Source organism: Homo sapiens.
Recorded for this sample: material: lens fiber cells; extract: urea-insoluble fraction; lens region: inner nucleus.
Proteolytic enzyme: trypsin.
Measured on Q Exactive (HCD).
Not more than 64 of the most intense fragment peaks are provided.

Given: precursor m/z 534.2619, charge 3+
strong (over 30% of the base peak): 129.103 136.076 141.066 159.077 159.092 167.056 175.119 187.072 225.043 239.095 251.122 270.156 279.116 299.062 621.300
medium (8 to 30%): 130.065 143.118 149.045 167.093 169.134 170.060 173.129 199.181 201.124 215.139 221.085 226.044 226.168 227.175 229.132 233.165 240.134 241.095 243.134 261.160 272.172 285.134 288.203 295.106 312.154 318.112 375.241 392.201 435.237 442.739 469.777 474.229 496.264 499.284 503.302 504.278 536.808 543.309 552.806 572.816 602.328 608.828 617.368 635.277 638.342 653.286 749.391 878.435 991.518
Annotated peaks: none made
Proposed peptide: not identified
Measured neutral mass: 1599.764 Da